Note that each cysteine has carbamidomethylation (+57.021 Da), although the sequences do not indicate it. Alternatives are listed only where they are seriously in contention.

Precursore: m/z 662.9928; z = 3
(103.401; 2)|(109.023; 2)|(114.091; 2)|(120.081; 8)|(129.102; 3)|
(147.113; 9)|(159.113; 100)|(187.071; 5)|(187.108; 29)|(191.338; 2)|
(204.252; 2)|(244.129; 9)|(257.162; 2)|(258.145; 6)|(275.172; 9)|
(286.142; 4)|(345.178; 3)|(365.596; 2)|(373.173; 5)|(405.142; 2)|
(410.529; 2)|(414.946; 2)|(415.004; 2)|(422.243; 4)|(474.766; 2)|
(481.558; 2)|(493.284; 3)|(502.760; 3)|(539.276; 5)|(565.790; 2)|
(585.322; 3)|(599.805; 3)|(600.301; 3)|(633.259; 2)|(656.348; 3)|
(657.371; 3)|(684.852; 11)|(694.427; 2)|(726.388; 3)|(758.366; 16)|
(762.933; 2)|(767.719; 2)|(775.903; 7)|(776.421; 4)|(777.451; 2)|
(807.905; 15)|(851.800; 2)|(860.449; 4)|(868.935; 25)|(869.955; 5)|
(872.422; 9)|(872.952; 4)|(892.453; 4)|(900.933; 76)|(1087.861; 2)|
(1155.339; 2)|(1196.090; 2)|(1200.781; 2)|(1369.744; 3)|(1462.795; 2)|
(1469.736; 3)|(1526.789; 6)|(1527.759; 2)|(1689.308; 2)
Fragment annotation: 147.113 = y1 +K, 275.172 = y2 +Q, 422.243 = y3 +F, 493.284 = y4 +A, 599.805 = y10(2+), 656.348 = y11(2+) +I, 684.852 = y12(2+) +G, 758.366 = y13(2+) +M(ox), 807.905 = y14(2+) +V, 872.422 = y15(2+) +E, 900.933 = y16(2+) +G, 187.108 = b2 +SV, 244.129 = b3 +G, 373.173 = b4 +E, 129.102 = y1-H2O, 257.162 = y2-H2O, 258.145 = y2-NH3, 775.903 = y14-CH4SO(2+), 868.935 = y16-CH4SO(2+), 159.113 = a2, 345.178 = a4, 187.071 = int GE, 286.142 = int VGE, 120.081 = imm. F
First choice: SVGEVM(ox)GIGRSFEEAFQK (prob. 0.99)
Elemental formula: C86H135N23O29S
Precursor error: +2.5 ppm
Protein's organism: Homo sapiens
Order not fixed by the main ion series: S1-V2, G9-E14

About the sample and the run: The sample originates from Homo sapiens. Proteins were digested with trypsin. Ions fragmented via HCD.